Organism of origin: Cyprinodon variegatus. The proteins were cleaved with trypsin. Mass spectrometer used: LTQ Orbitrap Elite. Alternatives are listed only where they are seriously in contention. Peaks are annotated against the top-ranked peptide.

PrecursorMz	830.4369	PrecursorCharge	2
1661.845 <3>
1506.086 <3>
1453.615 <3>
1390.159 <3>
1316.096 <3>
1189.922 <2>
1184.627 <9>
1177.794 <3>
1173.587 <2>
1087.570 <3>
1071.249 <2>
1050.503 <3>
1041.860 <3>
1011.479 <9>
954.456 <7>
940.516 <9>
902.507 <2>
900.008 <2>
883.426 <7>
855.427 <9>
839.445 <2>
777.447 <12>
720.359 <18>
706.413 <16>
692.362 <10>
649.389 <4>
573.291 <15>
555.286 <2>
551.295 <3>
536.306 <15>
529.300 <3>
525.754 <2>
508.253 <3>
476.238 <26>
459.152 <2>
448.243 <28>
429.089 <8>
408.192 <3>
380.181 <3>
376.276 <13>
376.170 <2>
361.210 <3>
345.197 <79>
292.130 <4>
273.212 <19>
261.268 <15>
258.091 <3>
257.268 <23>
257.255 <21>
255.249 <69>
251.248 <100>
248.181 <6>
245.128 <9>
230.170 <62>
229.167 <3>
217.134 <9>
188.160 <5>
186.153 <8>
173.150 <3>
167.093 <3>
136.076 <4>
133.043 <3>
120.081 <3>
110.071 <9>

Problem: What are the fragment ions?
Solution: 376.276: y1 | 536.306: y2 | 649.389: y3 | 706.413: y4 | 777.447: y5 | 940.516: y6 | 1087.570: y7 | 1184.627: y8 | 345.197: b1 | 476.238: b2 | 573.291: b3 | 720.359: b4 | 883.426: b5 | 954.456: b6 | 1011.479: b7 | 448.243: a2 | 692.362: a4 | 855.427: a5 | 292.130: YAG internal | 376.170: MPF internal | 408.192: PFY internal | 120.081: imm(F) | 133.043: imm(C(cam)) | 136.076: imm(Y) | 230.170: intact tag

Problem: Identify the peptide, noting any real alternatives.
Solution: (+229.16)-DMPFYAGLC(+57.02)K(+229.16) (secure)

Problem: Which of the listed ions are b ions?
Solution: b1, b2, b3, b4, b5, b6 and b7.